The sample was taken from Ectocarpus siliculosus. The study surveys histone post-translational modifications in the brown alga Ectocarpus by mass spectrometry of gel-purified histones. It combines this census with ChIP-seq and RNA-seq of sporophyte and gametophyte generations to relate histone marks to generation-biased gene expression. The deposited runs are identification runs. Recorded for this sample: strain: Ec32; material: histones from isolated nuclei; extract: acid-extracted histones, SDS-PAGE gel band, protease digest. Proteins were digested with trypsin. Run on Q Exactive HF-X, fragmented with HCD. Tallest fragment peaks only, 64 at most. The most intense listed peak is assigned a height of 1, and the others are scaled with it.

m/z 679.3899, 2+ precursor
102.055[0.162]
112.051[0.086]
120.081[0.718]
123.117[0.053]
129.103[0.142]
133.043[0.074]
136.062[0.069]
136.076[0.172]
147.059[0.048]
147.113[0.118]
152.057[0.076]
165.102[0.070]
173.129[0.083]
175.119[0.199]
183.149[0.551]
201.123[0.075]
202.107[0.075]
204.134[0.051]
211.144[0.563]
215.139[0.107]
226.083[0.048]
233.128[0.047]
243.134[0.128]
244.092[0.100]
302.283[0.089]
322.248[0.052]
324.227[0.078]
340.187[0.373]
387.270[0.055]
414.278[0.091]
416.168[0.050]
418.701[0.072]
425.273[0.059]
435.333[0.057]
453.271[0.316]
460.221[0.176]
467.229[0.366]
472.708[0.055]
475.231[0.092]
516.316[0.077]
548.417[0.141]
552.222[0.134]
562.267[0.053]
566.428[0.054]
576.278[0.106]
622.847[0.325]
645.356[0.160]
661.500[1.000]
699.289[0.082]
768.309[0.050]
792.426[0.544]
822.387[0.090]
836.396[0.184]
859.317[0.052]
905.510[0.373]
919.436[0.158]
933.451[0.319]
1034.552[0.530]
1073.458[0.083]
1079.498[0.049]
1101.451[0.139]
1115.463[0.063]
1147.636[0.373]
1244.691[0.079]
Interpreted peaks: y1 175.119, y3 387.270, y4 516.316, y5 645.356, y6 792.426, y7 905.510, y8 1034.552, y9 1147.636, y10 1244.691, y10^2 622.847, b2 211.144, b3 324.227, b4 453.271, a2 183.149, a4 425.273, internal LE-CO 215.139, internal LE 243.134, internal PLE 340.187, Imm-E 102.055, Imm-F 120.081
Sequences that fit:
1. LPLEIFEEVLR | confident, 99%
PTMs: none
Precursor error: -0.0 ppm
Explained intensity: 52%
Bond coverage: 9 of 10
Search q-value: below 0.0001
From protein: Uncharacterized protein (Esi_0027_0009, D7FUB0)
Protein positions: 205-215
Organism: Ectocarpus siliculosus
Order taken from the database: V9-L10